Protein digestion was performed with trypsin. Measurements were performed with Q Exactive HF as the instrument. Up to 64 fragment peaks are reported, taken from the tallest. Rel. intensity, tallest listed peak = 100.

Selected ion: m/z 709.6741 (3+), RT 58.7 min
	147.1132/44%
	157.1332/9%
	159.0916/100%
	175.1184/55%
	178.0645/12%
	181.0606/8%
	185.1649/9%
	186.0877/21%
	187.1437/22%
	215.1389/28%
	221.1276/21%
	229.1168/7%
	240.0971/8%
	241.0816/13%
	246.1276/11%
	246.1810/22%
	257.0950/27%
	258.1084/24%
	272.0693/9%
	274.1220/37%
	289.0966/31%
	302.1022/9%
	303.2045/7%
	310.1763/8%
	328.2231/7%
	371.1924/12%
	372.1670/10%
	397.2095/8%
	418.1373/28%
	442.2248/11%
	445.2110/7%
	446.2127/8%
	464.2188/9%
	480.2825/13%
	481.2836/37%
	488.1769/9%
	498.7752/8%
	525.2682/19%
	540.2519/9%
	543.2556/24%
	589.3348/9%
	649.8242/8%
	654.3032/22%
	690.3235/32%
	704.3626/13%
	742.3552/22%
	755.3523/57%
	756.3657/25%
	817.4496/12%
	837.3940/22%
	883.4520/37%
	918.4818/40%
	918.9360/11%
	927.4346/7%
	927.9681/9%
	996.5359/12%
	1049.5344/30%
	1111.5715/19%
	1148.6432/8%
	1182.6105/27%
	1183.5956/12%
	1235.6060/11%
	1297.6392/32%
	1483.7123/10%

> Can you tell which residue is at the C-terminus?
Lysine, i.e. K.

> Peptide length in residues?
17 amino acid residues.

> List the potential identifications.
1. LC[Carbamidomethyl]QELWDADIKTEQSYK	near certain, 99%

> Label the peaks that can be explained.
immonium W 159.09, y6 755.35, y1 147.11, b2 274.12, y7 883.45, y11 1297.64, internal C[Carbamidomethyl]Q 289.10, internal C[Carbamidomethyl]QE 418.14, y10 1182.61, internal QE 258.11, y12^2+ 742.36, y5 654.30, y9 1111.57, y4 525.27, internal QEL 371.19, y8 996.54, a2 246.13, y7^2+ 442.22, y15-17^2+ 918.94, y12 1483.71, internal WDAD 488.18, internal QE-18 240.10, y8^2+ 498.78, y3 397.21, y2 310.18, y15^2+ 927.43, internal DI 229.12

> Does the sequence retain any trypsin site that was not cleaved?
1, after K11.

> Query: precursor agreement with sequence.
Calculation gives m/z 709.6736, hence an error of +0.7 ppm.

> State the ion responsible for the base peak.
The signal at m/z 159.0916 is annotated immonium W: the immonium ion of tryptophan.

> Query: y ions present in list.
y1, y2, y3, y4, y5, y6, y7, y8, y9, y10, y11, y12 and y15.